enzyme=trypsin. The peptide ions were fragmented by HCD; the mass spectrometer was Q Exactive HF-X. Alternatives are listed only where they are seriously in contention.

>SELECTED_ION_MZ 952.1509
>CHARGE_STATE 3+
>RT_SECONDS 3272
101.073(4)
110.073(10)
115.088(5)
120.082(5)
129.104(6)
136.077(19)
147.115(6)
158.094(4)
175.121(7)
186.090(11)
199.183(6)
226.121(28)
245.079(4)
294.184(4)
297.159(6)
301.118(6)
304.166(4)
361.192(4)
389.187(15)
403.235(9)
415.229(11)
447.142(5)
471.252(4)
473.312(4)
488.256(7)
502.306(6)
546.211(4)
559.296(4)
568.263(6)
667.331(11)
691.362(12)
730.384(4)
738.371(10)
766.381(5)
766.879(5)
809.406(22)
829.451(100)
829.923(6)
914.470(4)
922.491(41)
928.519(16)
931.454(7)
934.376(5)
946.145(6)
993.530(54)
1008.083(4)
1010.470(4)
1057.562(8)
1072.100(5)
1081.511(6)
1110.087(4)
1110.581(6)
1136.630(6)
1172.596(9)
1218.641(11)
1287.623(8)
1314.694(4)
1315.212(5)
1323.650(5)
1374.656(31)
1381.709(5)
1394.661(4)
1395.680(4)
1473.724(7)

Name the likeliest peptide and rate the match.
- DIAMHVAAIAPQYVSDDEVPTEVVER (confidence 99%)

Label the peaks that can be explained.
175.121	y1
304.166	y2
403.235	y3
502.306	y4
829.451	y7
415.229	y7(2+)
928.519	y8
1057.562	y9
1172.596	y10
1287.623	y11
1374.656	y12
1473.724	y13
931.454	y16(2+)
568.263	b5
667.331	b6
738.371	b7
809.406	b8
922.491	b9
993.530	b10
1218.641	b12
1381.709	b13
691.362	b13(2+)
158.094	y1-NH3
946.145	prec-H2O(3+)
226.121	internal PQ
245.079	internal DE
297.159	internal APQ
389.187	internal PQY
447.142	internal SDDE
488.256	internal PQYV
101.073	Imm-Q
110.073	Imm-H
136.077	Imm-Y

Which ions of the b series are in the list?
b5, b6, b7, b8, b9, b10, b12 and b13.

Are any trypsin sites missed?
No site was missed.

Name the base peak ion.
The signal at m/z 829.451 is annotated y7: the last 7 residues (PTEVVER), charge 1+.